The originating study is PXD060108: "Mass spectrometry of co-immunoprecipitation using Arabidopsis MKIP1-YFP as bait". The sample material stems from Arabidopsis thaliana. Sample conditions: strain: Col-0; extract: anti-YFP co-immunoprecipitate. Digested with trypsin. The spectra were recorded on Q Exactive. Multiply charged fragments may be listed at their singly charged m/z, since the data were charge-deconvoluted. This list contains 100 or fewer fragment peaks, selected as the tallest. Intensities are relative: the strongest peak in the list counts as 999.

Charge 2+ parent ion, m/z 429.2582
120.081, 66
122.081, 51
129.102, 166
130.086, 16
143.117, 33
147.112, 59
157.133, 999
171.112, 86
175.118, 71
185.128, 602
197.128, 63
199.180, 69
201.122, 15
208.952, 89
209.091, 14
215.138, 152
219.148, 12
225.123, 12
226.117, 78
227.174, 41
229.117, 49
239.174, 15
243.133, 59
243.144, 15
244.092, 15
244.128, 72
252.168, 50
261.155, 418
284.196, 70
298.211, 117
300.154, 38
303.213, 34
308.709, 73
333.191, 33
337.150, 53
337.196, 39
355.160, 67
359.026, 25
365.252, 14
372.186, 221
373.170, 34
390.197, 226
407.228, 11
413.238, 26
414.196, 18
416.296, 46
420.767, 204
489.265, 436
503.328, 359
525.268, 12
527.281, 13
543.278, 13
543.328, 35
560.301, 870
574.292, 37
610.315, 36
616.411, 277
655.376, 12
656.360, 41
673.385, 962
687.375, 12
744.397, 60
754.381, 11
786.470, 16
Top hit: ALLAVENK
Assignment confidence: 99%
Runners-up: -
Modifications: none
Molecular formula: C38H68N10O12
Calculated mass: 856.5018 Da
Error: +0.0 ppm
Intensity explained: 73%
Cleavages seen: 7 of 7
Stretches of unproven order: none
Matched peaks: y(1)-H2O = 129.10, y(1)-NH3 = 130.09, int. AV-CO = 143.12, y(1) = 147.11, a(2) = 157.13, int. AV = 171.11, b(2) = 185.13, int. LL-CO = 199.18, int. VE-CO = 201.12, int. LL = 227.17, int. VE = 229.12, y(2)-H2O = 243.14, int. EN = 244.09, y(2)-NH3 = 244.13, y(2) = 261.16, int. LAV = 284.20, b(3) = 298.21, int. AVE = 300.15, y(6)²⁺ = 337.20, y(3)-H2O = 372.19, y(3)-NH3 = 373.17, y(3) = 390.20, int. LAVE = 413.24, int. AVEN = 414.20, y(4) = 489.27, y(5)-NH3 = 543.28, y(5) = 560.30, y(6)-H2O = 655.38, y(6)-NH3 = 656.36, y(6) = 673.39, y(7) = 786.47